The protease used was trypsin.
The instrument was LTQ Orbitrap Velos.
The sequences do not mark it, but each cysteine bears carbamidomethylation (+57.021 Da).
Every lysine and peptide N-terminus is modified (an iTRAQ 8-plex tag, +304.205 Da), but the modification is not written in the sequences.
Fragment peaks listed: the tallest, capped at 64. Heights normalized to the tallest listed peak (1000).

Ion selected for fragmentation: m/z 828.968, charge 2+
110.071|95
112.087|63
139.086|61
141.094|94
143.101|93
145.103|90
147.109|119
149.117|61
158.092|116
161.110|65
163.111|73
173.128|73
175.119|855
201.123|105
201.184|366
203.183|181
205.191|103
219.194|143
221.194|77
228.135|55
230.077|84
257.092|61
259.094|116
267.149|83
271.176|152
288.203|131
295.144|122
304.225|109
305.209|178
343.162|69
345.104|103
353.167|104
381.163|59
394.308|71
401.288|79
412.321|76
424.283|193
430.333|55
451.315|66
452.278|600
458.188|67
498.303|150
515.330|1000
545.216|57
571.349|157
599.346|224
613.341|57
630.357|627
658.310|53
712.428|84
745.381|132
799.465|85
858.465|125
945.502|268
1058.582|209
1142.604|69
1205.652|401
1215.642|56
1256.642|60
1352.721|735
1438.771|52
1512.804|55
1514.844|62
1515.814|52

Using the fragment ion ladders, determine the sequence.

The precursor has m/z 828.968 and charge 2+, which gives a neutral mass of 1655.921 Da.

y ions in order from the C-terminus, measured from water plus a proton (19.018):
y1 175.119: +156.101 = R
y2 288.203: +113.084 = L/I
y3 401.288: +113.085 = L/I
y4 515.330: +114.042 = N
y5 630.357: +115.027 = D
y6 745.381: +115.024 = D
y7 858.465: +113.084 = L/I
y8 945.502: +87.037 = S
y9 1058.582: +113.080 = L/I
y10 1205.652: +147.070 = F
Beyond the last y ion, up to the whole peptide (MH+): 451.28 = F with the terminal +304.21

b ions in order from the N-terminus, measured from a proton (1.007):
b1 452.278: +451.271 = F with the terminal +304.21
b2 599.346: +147.068 = F
b3 712.428: +113.082 = L/I
b4 799.465: +87.037 = S
b? 1142.604: +343.139 = residues left unassigned
b? 1256.642: +114.038 = N
Subtracting water and the last b ion from MH+: 382.28 = residues left unassigned

The peptide matched here is FFLSLDDNLLR; its mass is calculated as 1655.919 Da. Note that the steps do not separate L from I.

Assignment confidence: high
Assignments:
| m/z | ion |
|---|---|
| 112.087 | imm(R-NH3) |
| 158.092 | y1-NH3 |
| 173.128 | int LS-CO |
| 175.119 | y1 |
| 201.123 | int LS |
| 228.135 | int NL |
| 230.077 | int DN |
| 271.176 | y2-NH3 |
| 288.203 | y2 |
| 343.162 | int DNL |
| 345.104 | int DDN |
| 401.288 | y3 |
| 424.283 | a1 |
| 452.278 | b1 |
| 458.188 | int LDDN |
| 498.303 | y4-NH3 |
| 515.330 | y4 |
| 571.349 | a2 |
| 599.346 | b2 |
| 630.357 | y5 |
| 712.428 | b3 |
| 745.381 | y6 |
| 799.465 | b4 |
| 858.465 | y7 |
| 945.502 | y8 |
| 1058.582 | y9 |
| 1142.604 | b7 |
| 1205.652 | y10 |
| 1256.642 | b8 |
| 1352.721 | b9-NH3 |